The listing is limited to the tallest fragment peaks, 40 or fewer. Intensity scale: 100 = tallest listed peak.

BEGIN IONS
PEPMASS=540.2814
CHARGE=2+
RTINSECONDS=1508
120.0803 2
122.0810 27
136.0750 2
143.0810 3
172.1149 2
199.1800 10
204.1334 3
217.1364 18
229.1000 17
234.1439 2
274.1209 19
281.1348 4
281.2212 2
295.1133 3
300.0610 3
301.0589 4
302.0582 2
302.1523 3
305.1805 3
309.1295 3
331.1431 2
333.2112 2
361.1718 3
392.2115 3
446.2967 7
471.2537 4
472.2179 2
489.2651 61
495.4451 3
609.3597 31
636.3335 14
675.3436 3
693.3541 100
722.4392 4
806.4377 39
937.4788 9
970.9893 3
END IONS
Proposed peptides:
  AAMIGFPSTGK, almost certain
Mods: none | Precursor error: +0.1 ppm | Share of listed intensity explained: 63% | Cleavages seen: 8 of 10 | Source protein: Developmentally regulated GTP-binding protein 1 (SS50377_10907, V6LW05) | Protein positions: 65-75 | Protein's organism: Spironucleus salmonicida | Order not fixed by the main ion series: G10-K11
Explained peaks:
- 120.0803: Imm-F
- 143.0810: b2
- 204.1334: y2
- 274.1209: b3
- 302.1523: internal-MIG
- 305.1805: y3
- 392.2115: y4
- 471.2537: y5-H2O
- 489.2651: y5
- 636.3335: y6
- 675.3436: y7-H2O
- 693.3541: y7
- 806.4377: y8
- 937.4788: y9

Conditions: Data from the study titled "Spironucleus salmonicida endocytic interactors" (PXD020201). Sampled organism(s): Spironucleus salmonicida. For digestion, trypsin was used. Run on Orbitrap Fusion Lumos.